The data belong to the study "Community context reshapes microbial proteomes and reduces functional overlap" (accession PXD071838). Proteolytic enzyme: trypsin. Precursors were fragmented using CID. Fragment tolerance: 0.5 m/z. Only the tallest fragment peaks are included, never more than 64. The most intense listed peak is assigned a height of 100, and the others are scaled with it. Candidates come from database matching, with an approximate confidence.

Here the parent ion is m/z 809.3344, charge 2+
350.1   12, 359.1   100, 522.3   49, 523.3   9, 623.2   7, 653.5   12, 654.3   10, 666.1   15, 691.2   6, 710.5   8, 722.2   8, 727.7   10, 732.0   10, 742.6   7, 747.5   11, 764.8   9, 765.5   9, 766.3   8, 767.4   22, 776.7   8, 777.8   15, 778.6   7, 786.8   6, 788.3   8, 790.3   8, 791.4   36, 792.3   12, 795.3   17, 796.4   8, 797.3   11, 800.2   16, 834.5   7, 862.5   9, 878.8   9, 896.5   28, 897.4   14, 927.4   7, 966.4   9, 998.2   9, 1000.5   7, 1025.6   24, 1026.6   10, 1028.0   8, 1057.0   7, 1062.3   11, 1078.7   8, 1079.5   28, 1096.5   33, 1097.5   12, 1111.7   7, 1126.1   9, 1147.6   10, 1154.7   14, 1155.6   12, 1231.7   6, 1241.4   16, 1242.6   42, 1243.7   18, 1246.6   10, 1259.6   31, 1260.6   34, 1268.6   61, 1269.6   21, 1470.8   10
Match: YWNEEENMYPSR, very high, 99%
Mods: none | Theoretical neutral mass: 1616.6566 Da | Explained intensity: 58% | Cleavages seen: 8 of 11 | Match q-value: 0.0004 | Organism: Butyrivibrio fibrisolvens | Measured neutral mass: 1616.654 Da | Residues the ladder does not order: Y1-W2, P10-R12
Peak labels: 359.1 -> y_3, 522.3 -> y_4, 653.5 -> y_5, 767.4 -> y_6, 896.5 -> y_7, 1025.6 -> y_8, 1154.7 -> y_9, 1268.6 -> y_10, 350.1 -> b_2, 722.2 -> b_5, 1096.5 -> b_8, 1259.6 -> b_9, 834.5 -> b_6-NH3, 1079.5 -> b_8-NH3, 1241.4 -> b_9-H2O, 1242.6 -> b_9-NH3, 1231.7 -> a_9, 523.3 -> y_4 M+1, 897.4 -> y_7 M+1, 1026.6 -> y_8 M+1, 1097.5 -> b_8 M+1, 1155.6 -> y_9 M+1, 1243.7 -> b_9-NH3 M+1, 1269.6 -> y_10 M+1